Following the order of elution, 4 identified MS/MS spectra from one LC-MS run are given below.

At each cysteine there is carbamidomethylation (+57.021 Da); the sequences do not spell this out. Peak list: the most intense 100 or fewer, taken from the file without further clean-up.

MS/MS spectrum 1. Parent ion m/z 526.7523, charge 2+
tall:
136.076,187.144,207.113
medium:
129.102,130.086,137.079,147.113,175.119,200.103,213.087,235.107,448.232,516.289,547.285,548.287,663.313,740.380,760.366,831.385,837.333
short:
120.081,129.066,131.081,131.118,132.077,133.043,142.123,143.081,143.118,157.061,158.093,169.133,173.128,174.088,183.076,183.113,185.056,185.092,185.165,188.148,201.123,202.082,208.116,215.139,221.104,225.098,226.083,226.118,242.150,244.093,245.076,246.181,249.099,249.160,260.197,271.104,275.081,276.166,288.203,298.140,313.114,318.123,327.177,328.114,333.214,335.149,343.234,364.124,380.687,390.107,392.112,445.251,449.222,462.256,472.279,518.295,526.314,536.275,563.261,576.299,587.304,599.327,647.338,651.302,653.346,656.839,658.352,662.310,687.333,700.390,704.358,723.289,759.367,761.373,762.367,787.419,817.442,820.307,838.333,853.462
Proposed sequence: NSSLDEM(+15.99)IK - 90%
Matched intensity: 13%
Backbone bonds with an ion: 5 of 8
Protein match: Modulator of DNA gyrase family protein (TDE_1309, Q73N47)
Position in protein: 367-375
Fragment annotation: 129.102 y1-H2O; 147.113 y1; 130.086 y1-NH3; 174.088 a2; 202.082 b2; 651.302 y5; 587.304 y5-CH4SO; 185.056 b2-NH3; 787.419 y7-CH4SO; 260.197 y2; 700.390 y6-CH4SO; 472.279 y4-CH4SO; 343.234 y3-CH4SO; 536.275 y4; 271.104 b3-H2O
Further peaks fit a co-eluting peptide: TLNCDICR (2+), giving 175.119 y1; 215.139 b2; 335.149 y2; 448.232 y3; 563.261 y4; 723.289 y5; 837.333 y6

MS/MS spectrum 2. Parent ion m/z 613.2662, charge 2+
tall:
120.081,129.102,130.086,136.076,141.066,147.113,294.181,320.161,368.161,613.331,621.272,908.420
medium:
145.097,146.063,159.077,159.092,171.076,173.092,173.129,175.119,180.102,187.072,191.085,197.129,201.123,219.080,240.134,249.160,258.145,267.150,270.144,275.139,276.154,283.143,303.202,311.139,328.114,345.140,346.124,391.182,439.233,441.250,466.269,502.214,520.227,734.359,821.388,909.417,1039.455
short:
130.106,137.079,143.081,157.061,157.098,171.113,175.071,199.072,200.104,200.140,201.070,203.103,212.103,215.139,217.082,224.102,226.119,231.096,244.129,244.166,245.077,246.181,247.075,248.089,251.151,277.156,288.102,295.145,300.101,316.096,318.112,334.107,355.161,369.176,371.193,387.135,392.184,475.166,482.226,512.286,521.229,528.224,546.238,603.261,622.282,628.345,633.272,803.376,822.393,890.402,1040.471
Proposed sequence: ADMSSLTEDEK - 99%
Matched intensity: 41%
Backbone bonds with an ion: 9 of 10
Protein match: Chaperonin GroEL (groEL, Q73NH7)
Position in protein: 428-438
Fragment annotation: 129.102 y1-H2O; 147.113 y1; 130.086 y1-NH3; 908.420 y8; 621.272 y5; 821.388 y7; 258.145 y2-H2O; 276.154 y2; 187.072 b2; 391.182 y3; 159.077 a2; 311.139 y5^2; 734.359 y6; 346.124 TED internal; 520.227 y4; 909.417 y8 13C; 502.214 y4-H2O; 1039.455 y9; 328.114 TED-H2O internal; 890.402 y8-H2O; 822.393 y7 13C; 277.156 y2 13C; 318.112 b3; 130.106 y1-H2O 13C; 475.166 TEDE internal; 300.101 b3-H2O; 603.261 y5-H2O; 316.096 DMS-H2O internal; 803.376 y7-H2O; 334.107 DMS internal; 521.229 y4 13C; 387.135 b4-H2O; 392.184 y3 13C

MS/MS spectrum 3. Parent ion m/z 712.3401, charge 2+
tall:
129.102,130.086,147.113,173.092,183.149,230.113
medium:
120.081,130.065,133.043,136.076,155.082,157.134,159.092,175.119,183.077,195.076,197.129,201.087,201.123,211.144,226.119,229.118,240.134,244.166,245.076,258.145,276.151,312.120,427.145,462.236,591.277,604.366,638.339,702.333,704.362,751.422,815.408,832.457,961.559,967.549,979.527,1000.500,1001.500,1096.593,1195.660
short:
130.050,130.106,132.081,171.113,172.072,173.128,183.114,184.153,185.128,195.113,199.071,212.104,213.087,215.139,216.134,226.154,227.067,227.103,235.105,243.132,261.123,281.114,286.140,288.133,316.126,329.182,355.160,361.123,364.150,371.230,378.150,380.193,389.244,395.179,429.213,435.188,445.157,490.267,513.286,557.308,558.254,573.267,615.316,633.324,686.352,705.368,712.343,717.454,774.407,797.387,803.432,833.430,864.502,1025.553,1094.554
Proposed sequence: EAEDFKLEWEK - 99%
Matched intensity: 42%
Backbone bonds with an ion: 8 of 10
Protein match: Flagellar assembly protein FliH (TDE_1217, Q73ND8)
Position in protein: 53-63
Fragment annotation: 129.102 y1-H2O; 147.113 y1; 173.092 a2; 130.086 y1-NH3; 159.092 immonium W; 258.145 y2-H2O; 120.081 immonium F; 183.077 b2-H2O; 704.362 y5; 462.236 y3; 201.087 b2; 427.145 b4-H2O; 591.277 y4; 832.457 y6; 312.120 b3-H2O; 979.527 y7; 573.267 y4-H2O; 686.352 y5-H2O; 371.230 KLE internal; 712.343 parent^2; 1094.554 y8; 429.213 LEW internal; 445.157 b4; 557.308 KLEW internal; 705.368 y5 13C; 558.254 LEWE internal; 490.267 y7^2
Further peaks fit a co-eluting peptide: TQVESYLSKLEK (2+), giving 230.113 b2; 329.182 b3; 604.366 y5; 717.454 y6; 967.549 y8; 1096.593 y9; 1195.660 y10

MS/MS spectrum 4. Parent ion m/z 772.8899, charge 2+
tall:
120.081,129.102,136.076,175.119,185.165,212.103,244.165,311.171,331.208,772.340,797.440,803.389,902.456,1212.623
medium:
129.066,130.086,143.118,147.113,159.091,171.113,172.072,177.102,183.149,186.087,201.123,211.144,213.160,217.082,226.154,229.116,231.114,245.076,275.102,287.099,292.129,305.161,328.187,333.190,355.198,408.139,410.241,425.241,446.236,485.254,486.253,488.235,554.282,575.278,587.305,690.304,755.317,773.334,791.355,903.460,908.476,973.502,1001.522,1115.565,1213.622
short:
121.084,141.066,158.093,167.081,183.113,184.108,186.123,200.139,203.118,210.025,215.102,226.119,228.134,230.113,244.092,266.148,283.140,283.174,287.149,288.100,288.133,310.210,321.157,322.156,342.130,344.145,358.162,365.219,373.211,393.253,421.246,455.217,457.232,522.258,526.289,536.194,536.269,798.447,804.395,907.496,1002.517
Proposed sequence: GAGFPNVVIDEDGVR - 99%
Matched intensity: 36%
Backbone bonds with an ion: 12 of 14
Protein match: Adenylate/guanylate cyclase catalytic domain protein (TDE_0932, Q73P67)
Position in protein: 269-283
Fragment annotation: 120.081 immonium F; 331.208 y3; 1212.623 y11; 902.456 y8; 175.119 y1; 803.389 y7; 311.171 PNV internal; 575.278 y5; 186.087 b3; 328.187 VID internal; 1001.522 y9; 690.304 y6; 1213.622 y11 13C; 129.066 b2; 1115.565 y10; 410.241 PNVV internal; 903.460 y8 13C; 446.236 y4; 158.093 a3; 358.162 IDE internal; 457.232 VIDE internal; 121.084 immonium F 13C; 1002.517 y9 13C; 804.395 y7 13C

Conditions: The sample under study is from Treponema denticola ATCC 35405. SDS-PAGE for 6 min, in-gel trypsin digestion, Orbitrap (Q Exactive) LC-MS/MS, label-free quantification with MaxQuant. Recorded for this sample: strain: ATCC 35405. The digesting enzyme was trypsin. Acquisition instrument: Q Exactive.